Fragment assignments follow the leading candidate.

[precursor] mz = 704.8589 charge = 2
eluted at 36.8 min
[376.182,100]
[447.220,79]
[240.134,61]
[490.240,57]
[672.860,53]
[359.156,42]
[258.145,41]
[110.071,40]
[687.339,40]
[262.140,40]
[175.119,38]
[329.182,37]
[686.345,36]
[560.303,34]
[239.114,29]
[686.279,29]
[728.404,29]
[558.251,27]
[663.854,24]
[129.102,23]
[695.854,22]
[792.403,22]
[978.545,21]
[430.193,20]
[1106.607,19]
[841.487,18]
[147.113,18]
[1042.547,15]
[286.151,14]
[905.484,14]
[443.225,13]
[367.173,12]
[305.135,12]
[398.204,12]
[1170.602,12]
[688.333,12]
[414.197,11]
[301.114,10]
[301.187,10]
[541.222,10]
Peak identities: 175.119: y1; 792.403: y7; 905.484: y8; 1042.547: y9; 1170.602: y10; 239.114: b2; 367.173: b3; 286.151: y2-NH3; 728.404: y7-CH4SO; 841.487: y8-CH4SO; 978.545: y9-CH4SO; 1106.607: y10-CH4SO; 672.860: parent-CH4SO(2+); 695.854: parent-H2O(2+); 110.071: imm H
Putative peptide: HTQHLGAM[Oxidation]LTQR (fairly high, 85%)
Mods: oxidation on M8; Chemical formula: C58H97N21O18S; Monoisotopic mass: 1407.7041 Da; Explained intensity: 31%; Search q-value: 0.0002; Measured neutral mass: 1407.703 Da; Specificity: one end was not made by the enzyme

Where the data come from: Protease used: trypsin. Spectra from Orbitrap Exploris 480, fragmentation method HCD.